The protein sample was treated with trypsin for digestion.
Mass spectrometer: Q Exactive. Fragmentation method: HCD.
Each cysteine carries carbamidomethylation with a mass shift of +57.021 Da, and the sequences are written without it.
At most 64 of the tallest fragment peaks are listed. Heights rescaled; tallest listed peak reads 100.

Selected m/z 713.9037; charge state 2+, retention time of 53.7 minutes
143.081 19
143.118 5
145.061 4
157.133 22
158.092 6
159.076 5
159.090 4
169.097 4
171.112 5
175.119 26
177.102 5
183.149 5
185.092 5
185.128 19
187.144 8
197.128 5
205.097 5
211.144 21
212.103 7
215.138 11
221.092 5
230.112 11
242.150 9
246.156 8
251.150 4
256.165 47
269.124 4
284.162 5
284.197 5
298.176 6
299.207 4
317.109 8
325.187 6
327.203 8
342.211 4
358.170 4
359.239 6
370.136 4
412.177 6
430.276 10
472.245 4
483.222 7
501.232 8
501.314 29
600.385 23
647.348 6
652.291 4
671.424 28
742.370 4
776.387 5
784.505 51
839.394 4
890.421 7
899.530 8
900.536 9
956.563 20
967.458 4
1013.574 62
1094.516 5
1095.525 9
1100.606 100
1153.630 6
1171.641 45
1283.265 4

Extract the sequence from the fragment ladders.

Since the precursor at m/z 713.9037 has charge 2+, its neutral mass is 1425.793 Da.

y series, C-terminal residue first, counted from water plus a proton (19.018):
y1 175.119: +156.101 = R
y2 246.156: +71.037 = A
y3 359.239: +113.083 = L/I
y4 430.276: +71.037 = A
y5 501.314: +71.038 = A
y6 600.385: +99.071 = V
y7 671.424: +71.039 = A
y8 784.505: +113.081 = L/I
y9 899.530: +115.025 = D
y(n) 1013.574: +114.044 = a gap consistent with N, or G + G
y(n) 1100.606: +87.032 = S
y(n) 1171.641: +71.035 = A
The gap from the last y ion to the whole peptide (MH+) is 255.16, which corresponds to a gap that may be R + V (this step gives no order)

b series (read from the N-terminus; start 1.007, a proton):
b2 143.081: +142.074 = a gap consistent with A + A
b3 256.165: +113.084 = L/I
b4 327.203: +71.038 = A

Result: [142.074]LAS[114.044]DLAVAALAR, incomplete where a mass is shown. Any L could be I.

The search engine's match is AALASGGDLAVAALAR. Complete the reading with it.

142.074 Da is AA, whose residues add up to 142.074.
114.044 Da is GG, whose residues add up to 114.043.
Total: 1425.794 Da calculated, 1425.793 Da from the precursor.

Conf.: 0.99
Fragment ions: {"143.081": "b2", "143.118": "int. AV-CO", "145.061": "int. SG", "157.133": "int. AL-CO", "158.092": "y1-NH3", "159.076": "int. AS", "171.112": "int. AV", "175.119": "y1", "185.128": "int. AL", "242.150": "int. AVA", "246.156": "y2", "256.165": "b3", "284.197": "int. LAV", "299.207": "a4", "317.109": "int. SGGD", "327.203": "b4", "342.211": "y3-NH3", "359.239": "y3", "430.276": "y4", "501.314": "y5", "600.385": "y6", "671.424": "y7", "784.505": "y8", "899.530": "y9", "1013.574": "y11", "1100.606": "y12", "1153.630": "y13-H2O", "1171.641": "y13"}